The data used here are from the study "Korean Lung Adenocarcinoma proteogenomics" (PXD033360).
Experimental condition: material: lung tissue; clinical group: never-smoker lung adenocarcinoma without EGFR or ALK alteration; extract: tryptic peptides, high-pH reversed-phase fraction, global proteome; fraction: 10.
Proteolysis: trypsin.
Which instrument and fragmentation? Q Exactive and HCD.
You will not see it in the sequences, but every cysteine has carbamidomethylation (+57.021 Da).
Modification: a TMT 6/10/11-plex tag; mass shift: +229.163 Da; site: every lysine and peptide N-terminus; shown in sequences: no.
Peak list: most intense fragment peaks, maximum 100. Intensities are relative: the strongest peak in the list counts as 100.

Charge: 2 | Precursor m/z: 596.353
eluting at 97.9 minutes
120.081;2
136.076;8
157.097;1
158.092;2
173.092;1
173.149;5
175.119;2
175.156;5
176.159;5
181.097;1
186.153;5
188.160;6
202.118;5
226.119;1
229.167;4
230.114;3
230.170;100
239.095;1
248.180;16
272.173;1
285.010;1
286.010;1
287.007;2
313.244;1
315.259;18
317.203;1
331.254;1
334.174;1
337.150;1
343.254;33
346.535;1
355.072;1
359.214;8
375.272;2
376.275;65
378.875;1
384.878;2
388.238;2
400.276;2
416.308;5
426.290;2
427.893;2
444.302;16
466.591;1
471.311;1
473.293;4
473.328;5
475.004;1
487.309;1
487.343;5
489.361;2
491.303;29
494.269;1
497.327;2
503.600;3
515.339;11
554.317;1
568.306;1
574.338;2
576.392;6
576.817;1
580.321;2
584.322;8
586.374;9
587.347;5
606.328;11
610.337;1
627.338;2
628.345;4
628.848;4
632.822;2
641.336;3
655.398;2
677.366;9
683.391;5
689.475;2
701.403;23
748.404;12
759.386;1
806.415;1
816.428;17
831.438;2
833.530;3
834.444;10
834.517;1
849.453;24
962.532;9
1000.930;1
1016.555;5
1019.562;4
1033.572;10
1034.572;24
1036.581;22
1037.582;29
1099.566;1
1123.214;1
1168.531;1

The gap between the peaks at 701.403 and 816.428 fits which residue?
The gap amounts to 115.025; the matching residue is aspartate (D) at residue mass 115.027.

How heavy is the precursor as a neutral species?
1190.691 Da. Working: subtract the proton mass 1.00728 from the m/z, then multiply by 2.

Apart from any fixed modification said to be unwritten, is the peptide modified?
None.

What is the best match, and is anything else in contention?
LTAADDK
Certainty: secure

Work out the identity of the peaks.
173.092 int TA, 230.170 cleaved tag, 315.259 a1, 343.254 b1, 376.275 y1, 416.308 a2, 426.290 b2-H2O, 444.302 b2, 473.293 y2-H2O, 487.343 a3, 491.303 y2, 497.327 b3-H2O, 515.339 b3, 586.374 b4, 587.347 precursor-H2O++, 606.328 y3, 677.366 y4, 683.391 b5-H2O, 701.403 b5, 748.404 y5, 816.428 b6, 831.438 y6-H2O, 849.453 y6

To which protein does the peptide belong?
GTPase-activating protein and VPS9 domain-containing protein 1 (GAPVD1, Q14C86), residues 1275 to 1281.

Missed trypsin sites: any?
It has none.

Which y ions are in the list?
y1, y2, y3, y4, y5 and y6.

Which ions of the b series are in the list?
b1, b2, b3, b4, b5 and b6.